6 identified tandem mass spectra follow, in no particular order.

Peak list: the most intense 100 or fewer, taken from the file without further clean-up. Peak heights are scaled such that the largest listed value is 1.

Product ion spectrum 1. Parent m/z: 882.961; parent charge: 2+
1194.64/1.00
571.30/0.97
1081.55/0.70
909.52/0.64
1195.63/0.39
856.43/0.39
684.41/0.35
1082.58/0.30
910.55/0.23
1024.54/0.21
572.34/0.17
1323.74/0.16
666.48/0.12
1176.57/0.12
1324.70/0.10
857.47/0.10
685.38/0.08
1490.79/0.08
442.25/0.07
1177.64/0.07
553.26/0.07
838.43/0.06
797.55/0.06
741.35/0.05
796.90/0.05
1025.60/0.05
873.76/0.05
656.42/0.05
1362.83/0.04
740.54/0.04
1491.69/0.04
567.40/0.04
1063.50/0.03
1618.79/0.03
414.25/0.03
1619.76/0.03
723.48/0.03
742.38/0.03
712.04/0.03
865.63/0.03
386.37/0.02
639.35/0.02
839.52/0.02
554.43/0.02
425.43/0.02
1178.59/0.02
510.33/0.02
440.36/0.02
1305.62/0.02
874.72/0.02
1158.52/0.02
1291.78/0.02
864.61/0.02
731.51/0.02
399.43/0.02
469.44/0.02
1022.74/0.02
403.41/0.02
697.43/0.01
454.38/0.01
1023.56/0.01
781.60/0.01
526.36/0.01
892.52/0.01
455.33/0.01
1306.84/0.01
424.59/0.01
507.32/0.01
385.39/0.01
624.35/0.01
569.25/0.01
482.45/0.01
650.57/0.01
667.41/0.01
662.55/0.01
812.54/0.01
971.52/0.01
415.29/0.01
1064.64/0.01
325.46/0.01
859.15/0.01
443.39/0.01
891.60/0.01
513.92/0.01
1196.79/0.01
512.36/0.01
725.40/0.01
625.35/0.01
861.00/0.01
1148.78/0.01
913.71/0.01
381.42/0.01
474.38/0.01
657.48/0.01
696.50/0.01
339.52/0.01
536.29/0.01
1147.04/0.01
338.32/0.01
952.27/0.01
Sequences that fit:
- GDLGVEIGDPQLPAQQK (prob. 0.99)
Fragment annotation:
- 909.52: y8
- 1024.54: y9
- 1081.55: y10
- 1194.64: y11
- 1323.74: y12
- 712.04: y13^2
- 740.54: y14^2
- 796.90: y15^2
- 442.25: b5
- 741.35: b8
- 856.43: b9
- 1362.83: b14
- 1490.79: b15
- 1618.79: b16
- 386.37: y3-NH3
- 553.26: b6-H2O
- 723.48: b8-H2O
- 838.43: b9-H2O
- 1176.57: b12-H2O
- 414.25: a5
- 656.42: a7
- 571.30: y5 or b6
- 666.48: y6-H2O or b7-H2O
- 684.41: y6 or b7
- 443.39: b5 isotope
- 554.43: b6-H2O isotope
- 742.38: b8 isotope
- 839.52: b9-H2O isotope
- 857.47: b9 isotope
- 910.55: y8 isotope
- 1025.60: y9 isotope
- 1082.58: y10 isotope
- 1195.63: y11 isotope
- 1324.70: y12 isotope
- 1491.69: b15 isotope
- 1619.76: b16 isotope

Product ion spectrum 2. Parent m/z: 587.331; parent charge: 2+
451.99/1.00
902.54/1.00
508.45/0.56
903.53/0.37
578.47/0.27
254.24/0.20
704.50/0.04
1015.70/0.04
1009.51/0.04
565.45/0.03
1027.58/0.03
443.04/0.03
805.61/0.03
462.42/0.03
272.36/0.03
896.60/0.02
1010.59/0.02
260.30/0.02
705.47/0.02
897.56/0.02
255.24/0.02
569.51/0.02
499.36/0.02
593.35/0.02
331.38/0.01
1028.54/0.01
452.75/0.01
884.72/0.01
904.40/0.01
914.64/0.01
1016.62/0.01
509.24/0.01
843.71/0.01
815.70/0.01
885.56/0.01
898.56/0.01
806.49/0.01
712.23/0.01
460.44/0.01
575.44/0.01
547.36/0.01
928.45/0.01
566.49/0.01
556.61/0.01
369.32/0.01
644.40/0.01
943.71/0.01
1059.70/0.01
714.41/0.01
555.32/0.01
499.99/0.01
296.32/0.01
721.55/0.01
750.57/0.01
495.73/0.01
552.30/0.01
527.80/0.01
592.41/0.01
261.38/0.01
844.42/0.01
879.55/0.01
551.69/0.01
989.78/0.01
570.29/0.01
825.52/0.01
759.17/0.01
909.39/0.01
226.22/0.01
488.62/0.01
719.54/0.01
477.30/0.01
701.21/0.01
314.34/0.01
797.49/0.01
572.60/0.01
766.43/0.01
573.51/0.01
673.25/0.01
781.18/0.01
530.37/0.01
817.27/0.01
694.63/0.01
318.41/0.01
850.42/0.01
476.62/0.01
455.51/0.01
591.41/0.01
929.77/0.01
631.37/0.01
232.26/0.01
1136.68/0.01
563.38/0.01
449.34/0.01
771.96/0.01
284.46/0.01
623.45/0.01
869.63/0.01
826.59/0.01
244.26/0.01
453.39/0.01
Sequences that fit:
- ASLPTIEMAIK (prob. 0.99)
Fragment annotation:
- 260.30: y2
- 462.42: y4
- 704.50: y6
- 805.61: y7
- 902.54: y8
- 451.99: y8^2
- 1015.70: y9
- 508.45: y9^2
- 272.36: b3
- 1027.58: b10
- 443.04: y8-H2O^2
- 254.24: b3-H2O
- 565.45: b6-H2O
- 896.60: b9-H2O
- 1009.51: b10-H2O
- 578.47: p-H2O^2
- 566.49: b6-H2O isotope
- 705.47: y6 isotope
- 806.49: y7 isotope
- 903.53: y8 isotope
- 1010.59: b10-H2O isotope
- 1016.62: y9 isotope
- 1028.54: b10 isotope

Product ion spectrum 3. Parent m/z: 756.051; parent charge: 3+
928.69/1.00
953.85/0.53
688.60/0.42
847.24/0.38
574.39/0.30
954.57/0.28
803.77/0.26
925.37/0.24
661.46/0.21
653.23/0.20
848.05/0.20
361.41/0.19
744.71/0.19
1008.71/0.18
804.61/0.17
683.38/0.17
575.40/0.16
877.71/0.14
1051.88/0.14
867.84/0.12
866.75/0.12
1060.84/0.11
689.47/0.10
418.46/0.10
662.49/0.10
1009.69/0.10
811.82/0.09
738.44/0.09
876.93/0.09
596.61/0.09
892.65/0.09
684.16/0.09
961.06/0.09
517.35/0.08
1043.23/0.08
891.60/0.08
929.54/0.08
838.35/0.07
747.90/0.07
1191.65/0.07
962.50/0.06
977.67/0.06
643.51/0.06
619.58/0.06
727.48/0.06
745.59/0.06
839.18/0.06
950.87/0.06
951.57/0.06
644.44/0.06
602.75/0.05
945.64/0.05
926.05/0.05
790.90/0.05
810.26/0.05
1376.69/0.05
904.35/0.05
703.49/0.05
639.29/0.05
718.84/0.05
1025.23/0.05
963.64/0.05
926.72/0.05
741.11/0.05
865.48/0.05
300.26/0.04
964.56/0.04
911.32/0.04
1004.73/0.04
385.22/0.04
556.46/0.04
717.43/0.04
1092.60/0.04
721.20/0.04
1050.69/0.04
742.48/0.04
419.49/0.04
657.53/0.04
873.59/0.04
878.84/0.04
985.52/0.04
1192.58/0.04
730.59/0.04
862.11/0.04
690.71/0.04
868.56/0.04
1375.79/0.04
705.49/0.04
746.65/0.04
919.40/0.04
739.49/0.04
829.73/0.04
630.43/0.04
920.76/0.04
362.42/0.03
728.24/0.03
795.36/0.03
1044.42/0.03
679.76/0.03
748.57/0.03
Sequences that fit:
- VTQDADNYGQVLAMVSGVGTIK (prob. 0.99)
Fragment annotation:
- 361.41: y3
- 418.46: y4
- 517.35: y5
- 574.39: y6
- 661.46: y7
- 891.60: y9
- 876.93: y17^2
- 630.43: b6
- 1092.60: b10
- 1191.65: b11
- 596.61: b11^2
- 653.23: b12^2
- 1375.79: b13
- 688.60: b13^2
- 803.77: b15^2
- 847.24: b16^2
- 925.37: b18^2
- 953.85: b19^2
- 1060.84: b21^2
- 556.46: y6-H2O
- 873.59: y9-H2O
- 866.75: b17-H2O^2
- 1051.88: b21-H2O^2
- 362.42: y3 isotope
- 419.49: y4 isotope
- 662.49: y7 isotope
- 1192.58: b11 isotope

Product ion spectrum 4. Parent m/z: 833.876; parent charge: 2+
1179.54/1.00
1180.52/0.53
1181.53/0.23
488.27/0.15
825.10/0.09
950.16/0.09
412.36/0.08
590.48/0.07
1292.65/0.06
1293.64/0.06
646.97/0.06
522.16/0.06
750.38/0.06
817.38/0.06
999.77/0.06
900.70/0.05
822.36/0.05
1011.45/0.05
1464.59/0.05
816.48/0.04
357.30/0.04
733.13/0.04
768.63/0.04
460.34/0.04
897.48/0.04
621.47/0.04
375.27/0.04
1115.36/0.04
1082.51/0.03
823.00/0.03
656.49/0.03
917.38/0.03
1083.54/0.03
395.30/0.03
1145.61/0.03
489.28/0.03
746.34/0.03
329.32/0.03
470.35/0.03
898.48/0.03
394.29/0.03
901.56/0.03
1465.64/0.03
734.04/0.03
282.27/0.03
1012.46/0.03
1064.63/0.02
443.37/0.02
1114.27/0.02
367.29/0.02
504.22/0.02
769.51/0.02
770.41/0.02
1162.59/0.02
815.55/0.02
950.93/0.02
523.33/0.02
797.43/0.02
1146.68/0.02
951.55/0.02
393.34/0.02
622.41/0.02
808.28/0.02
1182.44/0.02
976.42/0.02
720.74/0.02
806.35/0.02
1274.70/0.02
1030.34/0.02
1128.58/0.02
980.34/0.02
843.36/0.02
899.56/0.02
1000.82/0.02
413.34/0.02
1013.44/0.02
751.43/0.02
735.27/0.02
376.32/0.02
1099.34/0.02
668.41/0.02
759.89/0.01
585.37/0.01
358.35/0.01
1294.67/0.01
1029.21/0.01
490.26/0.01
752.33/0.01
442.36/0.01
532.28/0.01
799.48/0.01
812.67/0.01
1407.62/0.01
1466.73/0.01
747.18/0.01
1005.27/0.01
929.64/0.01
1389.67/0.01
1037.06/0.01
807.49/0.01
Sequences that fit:
- MAGDLPANFEVEMDK (prob. 0.99)
Fragment annotation:
- 522.16: y4
- 750.38: y6
- 897.48: y7
- 1011.45: y8
- 1082.51: y9
- 1179.54: y10
- 590.48: y10^2
- 1292.65: y11
- 646.97: y11^2
- 1464.59: y13
- 488.27: b5
- 770.41: b8
- 917.38: b9
- 1145.61: b11
- 504.22: y4-H2O
- 1162.59: y10-NH3
- 470.35: b5-H2O
- 460.34: a5
- 825.10: p-H2O^2
- 489.28: b5 isotope
- 523.33: y4 isotope
- 751.43: y6 isotope
- 898.48: y7 isotope
- 1012.46: y8 isotope
- 1146.68: b11 isotope
- 1180.52: y10 isotope
- 1293.64: y11 isotope
- 1465.64: y13 isotope

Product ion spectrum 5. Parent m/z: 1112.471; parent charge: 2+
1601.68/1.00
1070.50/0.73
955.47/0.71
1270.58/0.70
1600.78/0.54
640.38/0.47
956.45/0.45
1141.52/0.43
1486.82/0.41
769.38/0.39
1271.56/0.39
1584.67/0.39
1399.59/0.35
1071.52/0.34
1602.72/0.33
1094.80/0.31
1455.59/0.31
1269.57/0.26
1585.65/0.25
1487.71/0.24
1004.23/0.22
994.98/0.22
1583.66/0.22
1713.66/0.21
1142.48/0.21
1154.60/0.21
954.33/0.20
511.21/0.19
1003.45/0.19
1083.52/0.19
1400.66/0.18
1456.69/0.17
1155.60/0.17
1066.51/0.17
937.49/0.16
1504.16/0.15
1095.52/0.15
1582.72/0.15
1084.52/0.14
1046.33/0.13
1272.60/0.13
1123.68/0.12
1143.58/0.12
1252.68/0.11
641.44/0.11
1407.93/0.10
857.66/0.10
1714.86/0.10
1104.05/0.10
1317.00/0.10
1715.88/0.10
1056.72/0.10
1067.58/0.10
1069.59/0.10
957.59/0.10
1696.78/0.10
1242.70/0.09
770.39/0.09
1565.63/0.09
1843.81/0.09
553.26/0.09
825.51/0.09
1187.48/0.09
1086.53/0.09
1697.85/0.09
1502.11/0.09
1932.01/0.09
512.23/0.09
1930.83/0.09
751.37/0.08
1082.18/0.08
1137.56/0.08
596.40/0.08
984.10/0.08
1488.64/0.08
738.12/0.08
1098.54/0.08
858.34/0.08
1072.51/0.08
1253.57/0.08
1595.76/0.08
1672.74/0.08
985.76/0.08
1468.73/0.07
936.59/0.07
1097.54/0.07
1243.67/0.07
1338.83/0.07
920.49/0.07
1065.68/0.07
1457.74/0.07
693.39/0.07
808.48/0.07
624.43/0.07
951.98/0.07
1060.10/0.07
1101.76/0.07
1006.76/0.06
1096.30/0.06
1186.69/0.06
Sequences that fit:
- AFYEINSEEADWESGSDFK (prob. 0.99)
Fragment annotation:
- 553.26: y5
- 640.38: y6
- 769.38: y7
- 955.47: y8
- 1070.50: y9
- 1141.52: y10
- 1270.58: y11
- 1399.59: y12
- 1486.82: y13
- 1600.78: y14
- 1713.66: y15
- 857.66: y15^2
- 1003.45: y17^2
- 511.21: b4
- 624.43: b5
- 825.51: b7
- 954.33: b8
- 1083.52: b9
- 1154.60: b10
- 1269.57: b11
- 1455.59: b12
- 1584.67: b13
- 1930.83: b17
- 751.37: y7-H2O
- 1468.73: y13-H2O
- 1582.72: y14-H2O
- 1583.66: y14-NH3
- 1696.78: y15-NH3
- 808.48: b7-NH3
- 936.59: b8-H2O
- 1066.51: b9-NH3
- 1137.56: b10-NH3
- 596.40: a5
- 937.49: b8-NH3 or y8-H2O
- 512.23: b4 isotope
- 641.44: y6 isotope
- 770.39: y7 isotope
- 956.45: y8 isotope
- 1067.58: b9-NH3 isotope
- 1071.52: y9 isotope
- 1084.52: b9 isotope
- 1142.48: y10 isotope
- 1155.60: b10 isotope
- 1271.56: y11 isotope
- 1400.66: y12 isotope
- 1456.69: b12 isotope
- 1487.71: y13 isotope
- 1585.65: b13 isotope
- 1697.85: y15-NH3 isotope
- 1714.86: y15 isotope
- 1932.01: b17 isotope

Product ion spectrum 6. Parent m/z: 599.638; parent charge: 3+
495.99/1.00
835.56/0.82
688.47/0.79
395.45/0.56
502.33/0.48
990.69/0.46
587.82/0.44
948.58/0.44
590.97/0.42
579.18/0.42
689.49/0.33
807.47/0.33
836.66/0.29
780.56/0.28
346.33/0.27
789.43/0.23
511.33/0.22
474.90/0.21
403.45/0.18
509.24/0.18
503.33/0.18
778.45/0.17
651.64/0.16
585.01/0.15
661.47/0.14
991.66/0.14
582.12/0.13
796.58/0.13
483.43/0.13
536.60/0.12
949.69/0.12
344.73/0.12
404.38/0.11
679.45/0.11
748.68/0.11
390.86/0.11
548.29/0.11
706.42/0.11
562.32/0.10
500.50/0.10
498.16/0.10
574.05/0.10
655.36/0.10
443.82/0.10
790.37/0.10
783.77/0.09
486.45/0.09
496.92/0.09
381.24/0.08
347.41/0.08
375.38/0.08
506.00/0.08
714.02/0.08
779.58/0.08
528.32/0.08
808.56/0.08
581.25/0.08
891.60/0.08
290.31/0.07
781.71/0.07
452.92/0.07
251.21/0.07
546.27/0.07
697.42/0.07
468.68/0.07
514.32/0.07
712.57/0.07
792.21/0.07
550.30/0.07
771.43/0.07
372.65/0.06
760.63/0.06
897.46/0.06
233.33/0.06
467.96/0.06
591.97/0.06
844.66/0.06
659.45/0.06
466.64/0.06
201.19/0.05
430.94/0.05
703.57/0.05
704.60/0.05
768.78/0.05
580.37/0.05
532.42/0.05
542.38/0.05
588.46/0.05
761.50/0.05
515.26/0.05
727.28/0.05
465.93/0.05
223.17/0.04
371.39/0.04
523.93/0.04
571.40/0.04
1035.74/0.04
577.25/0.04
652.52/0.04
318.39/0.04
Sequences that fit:
- AGIESM[+15.9949]TTPLEYLLDK (prob. 0.90)
Fragment annotation:
- 375.38: y3
- 651.64: y5
- 780.56: y6
- 390.86: y6^2
- 990.69: y8
- 495.99: y8^2
- 714.02: y12^2
- 778.45: y13^2
- 371.39: b4
- 706.42: b7
- 807.47: b8
- 509.24: b10^2
- 574.05: b11^2
- 655.36: b12^2
- 688.47: b7-H2O
- 789.43: b8-H2O
- 395.45: b8-H2O^2
- 500.50: b10-H2O^2
- 652.52: y5 isotope
- 689.49: b7-H2O isotope
- 781.71: y6 isotope
- 790.37: b8-H2O isotope
- 808.56: b8 isotope
- 991.66: y8 isotope

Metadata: Species listed for the study: Bathymodiolus thermophilus and Bathymodiolus azoricus. Sample details: material: gill tissue. The digesting enzyme was trypsin. The fragment scans are low resolution (about ±0.5 m/z).